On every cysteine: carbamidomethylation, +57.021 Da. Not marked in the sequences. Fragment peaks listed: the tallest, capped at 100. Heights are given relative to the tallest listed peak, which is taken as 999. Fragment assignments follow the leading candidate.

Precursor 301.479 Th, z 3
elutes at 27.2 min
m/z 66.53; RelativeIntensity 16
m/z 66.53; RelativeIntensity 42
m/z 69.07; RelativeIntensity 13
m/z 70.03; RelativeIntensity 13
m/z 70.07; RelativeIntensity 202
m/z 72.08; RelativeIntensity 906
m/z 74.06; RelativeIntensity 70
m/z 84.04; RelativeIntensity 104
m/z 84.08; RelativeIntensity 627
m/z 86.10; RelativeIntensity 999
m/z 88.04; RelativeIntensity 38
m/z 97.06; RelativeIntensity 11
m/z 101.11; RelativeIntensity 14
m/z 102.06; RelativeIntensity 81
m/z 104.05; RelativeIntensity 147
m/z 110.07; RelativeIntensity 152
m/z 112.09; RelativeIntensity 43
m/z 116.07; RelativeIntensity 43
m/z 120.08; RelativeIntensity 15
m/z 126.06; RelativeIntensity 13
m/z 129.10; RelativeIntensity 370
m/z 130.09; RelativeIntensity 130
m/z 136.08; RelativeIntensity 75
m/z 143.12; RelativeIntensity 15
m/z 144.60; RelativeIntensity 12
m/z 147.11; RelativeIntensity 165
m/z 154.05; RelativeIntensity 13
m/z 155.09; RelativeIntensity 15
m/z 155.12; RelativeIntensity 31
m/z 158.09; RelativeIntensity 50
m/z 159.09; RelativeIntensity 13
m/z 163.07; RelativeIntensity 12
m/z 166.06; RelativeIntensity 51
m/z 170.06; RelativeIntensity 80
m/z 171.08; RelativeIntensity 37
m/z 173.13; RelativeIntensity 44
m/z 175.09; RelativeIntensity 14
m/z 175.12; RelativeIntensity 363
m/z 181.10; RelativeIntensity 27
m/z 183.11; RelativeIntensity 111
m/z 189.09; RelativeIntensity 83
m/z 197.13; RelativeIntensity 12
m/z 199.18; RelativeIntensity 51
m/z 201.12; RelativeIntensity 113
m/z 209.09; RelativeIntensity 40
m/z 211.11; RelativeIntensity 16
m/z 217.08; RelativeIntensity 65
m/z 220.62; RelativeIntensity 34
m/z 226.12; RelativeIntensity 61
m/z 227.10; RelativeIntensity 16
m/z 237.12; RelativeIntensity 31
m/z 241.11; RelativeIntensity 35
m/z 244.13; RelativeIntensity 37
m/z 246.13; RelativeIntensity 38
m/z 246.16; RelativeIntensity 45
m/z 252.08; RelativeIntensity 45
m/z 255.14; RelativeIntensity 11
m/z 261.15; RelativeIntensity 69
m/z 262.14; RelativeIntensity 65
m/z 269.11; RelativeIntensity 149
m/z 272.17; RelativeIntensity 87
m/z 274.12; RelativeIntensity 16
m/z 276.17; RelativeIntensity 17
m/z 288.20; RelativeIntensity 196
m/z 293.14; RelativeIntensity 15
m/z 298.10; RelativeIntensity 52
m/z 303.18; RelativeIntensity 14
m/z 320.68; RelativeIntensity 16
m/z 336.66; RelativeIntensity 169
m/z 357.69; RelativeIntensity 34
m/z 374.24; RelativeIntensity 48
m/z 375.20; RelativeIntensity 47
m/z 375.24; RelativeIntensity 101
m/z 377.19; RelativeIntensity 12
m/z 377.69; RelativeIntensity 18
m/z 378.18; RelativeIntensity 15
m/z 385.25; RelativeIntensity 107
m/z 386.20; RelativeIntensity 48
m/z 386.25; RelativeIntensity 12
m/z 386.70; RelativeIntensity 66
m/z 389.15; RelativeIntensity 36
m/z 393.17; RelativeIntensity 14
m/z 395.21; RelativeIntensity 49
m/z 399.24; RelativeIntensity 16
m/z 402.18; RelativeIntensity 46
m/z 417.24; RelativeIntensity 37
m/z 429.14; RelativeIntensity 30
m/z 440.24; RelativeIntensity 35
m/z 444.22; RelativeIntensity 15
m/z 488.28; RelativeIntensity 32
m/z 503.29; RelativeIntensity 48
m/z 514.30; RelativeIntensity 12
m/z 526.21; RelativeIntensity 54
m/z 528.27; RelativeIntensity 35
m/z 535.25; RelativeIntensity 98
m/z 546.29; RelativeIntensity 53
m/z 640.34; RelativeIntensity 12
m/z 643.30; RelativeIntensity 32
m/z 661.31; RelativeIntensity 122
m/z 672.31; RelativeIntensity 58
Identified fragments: 147.11 [y1 +K], 74.06 [y1++], 262.14 [y2 +D], 535.25 [y4 +CL], 672.31 [y5 +H], 336.66 [y5++], 402.18 [y6++ +M], 129.10 [y1-H2O], 130.09 [y1-NH3], 244.13 [y2-H2O], 393.17 [y6-H2O++], 389.15 [int(CLD)], 429.14 [int(MHC)], 526.21 [int(HCLD)], 72.08 [V immonium], 84.08 [K-NH3 immonium], 86.10 [L/I immonium], 88.04 [D immonium], 101.11 [K immonium], 104.05 [M immonium], 110.07 [H immonium]
Ranking: {"VMHCLDK": "high, 98%"}
Modified residues: only the fixed ones | Formula: C37H63N11O11S2 | Calculated monoisotopic mass: 901.4150 Da | Measured neutral mass: 901.415 Da | Order taken from the database: C4-L5

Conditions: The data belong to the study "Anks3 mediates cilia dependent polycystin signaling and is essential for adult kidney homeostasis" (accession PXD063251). The biological material was derived from Mus musculus. Sample conditions: strain: Pkd1 flox/flox; Pax8rtTA; TetOCre; material: primary kidney cell culture; extract: anti-Anks3 immunoprecipitate, 75 kDa gel band. Digestion protease: trypsin. Recorded on Q Exactive Plus.